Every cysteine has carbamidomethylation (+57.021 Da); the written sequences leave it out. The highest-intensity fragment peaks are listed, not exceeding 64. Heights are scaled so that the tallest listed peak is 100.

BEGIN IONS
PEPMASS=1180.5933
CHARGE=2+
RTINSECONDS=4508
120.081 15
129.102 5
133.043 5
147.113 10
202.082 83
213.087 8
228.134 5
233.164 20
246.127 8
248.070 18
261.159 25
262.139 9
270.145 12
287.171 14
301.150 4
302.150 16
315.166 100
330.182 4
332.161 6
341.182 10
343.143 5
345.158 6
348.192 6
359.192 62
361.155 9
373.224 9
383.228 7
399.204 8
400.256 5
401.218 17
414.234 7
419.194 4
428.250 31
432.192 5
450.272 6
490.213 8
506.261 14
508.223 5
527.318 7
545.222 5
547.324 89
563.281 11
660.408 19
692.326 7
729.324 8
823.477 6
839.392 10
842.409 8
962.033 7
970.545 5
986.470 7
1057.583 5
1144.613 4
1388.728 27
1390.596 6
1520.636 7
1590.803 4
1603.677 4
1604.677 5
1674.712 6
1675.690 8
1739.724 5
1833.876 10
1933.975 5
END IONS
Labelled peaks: 147.113 y1; 450.272 y4; 547.324 y5; 660.408 y6; 823.477 y7; 970.545 y8; 1057.583 y9; 1144.613 y10; 1388.728 y12; 1590.803 y14; 1833.876 y17; 202.082 b2; 315.166 b3; 428.250 b4; 527.318 b5; 129.102 y1-18; 287.171 a3; 400.256 a4; 213.087 internal-DP; 228.134 internal-NI; 302.150 internal-PGF; 332.161 internal-PFS; 401.218 internal-PGFV; 419.194 internal-PFSS; 729.324 internal-PFSSFY; 120.081 immonium F
Best match: SNIIVGADSDPFSSFYLPGFVK
Estimated probability: 99%
Molecular formula: C111H162N24O33
Mass error: -0.7 ppm
Explained intensity: 58%
Source protein: 26S proteasome non-ATPase regulatory subunit 5 (PSMD5, Q16401)
Residues: 254-275
Neutral mass: 2359.172 Da

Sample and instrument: Sample source (organism): Homo sapiens. Experimental condition: clinical group: histologically normal; time: adult; material: monocytes; extract: basic reversed-phase peptide fractionation; method: basic reversed-phase fractionation, LTQ Orbitrap Elite; fraction: 05. Fragmentation: HCD.